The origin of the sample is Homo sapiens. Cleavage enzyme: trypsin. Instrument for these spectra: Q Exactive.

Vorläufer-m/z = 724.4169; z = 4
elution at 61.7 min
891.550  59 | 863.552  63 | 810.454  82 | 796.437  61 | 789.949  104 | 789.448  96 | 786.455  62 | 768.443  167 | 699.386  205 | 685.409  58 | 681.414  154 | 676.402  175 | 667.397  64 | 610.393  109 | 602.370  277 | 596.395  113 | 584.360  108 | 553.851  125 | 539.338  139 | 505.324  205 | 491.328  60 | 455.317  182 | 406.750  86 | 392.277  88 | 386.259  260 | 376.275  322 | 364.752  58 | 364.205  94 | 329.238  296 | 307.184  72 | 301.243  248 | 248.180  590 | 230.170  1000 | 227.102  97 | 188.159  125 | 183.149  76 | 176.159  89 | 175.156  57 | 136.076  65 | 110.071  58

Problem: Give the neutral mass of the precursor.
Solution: Using (m/z − 1.00728) × 4, the mass is 2893.638 Da.

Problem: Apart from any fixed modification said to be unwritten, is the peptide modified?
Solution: Yes, it bears a TMT 6/10/11-plex tag on the N-terminus, a TMT 6/10/11-plex tag on K3, a TMT 6/10/11-plex tag on K11, phosphorylation on S14 and a TMT 6/10/11-plex tag on K17.

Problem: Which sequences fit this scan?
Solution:
1. (tmt)-VPK(tmt)PEPIPEPK(tmt)EPS(ph)PEK(tmt) | confident

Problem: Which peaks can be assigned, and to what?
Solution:
230.17  cleaved tag
301.24  a1
329.24  b1
376.28  y1
392.28  b3²⁺
553.85  b6²⁺
584.36  y3-H2O
602.37  y3
610.39  b7²⁺
676.40  y8-H3PO4²⁺
681.41  PK(tmt)PE internal
768.44  y5-H3PO4
789.45  y10-H3PO4²⁺
789.95  y10-H3PO4²⁺+i
810.45  PEPK(tmt)E internal
891.55  PK(tmt)PEPI internal

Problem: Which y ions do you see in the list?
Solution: y1 and y3.

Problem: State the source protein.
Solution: Serine/arginine repetitive matrix protein 1 (SRRM1, Q8IYB3), residues 247 to 263.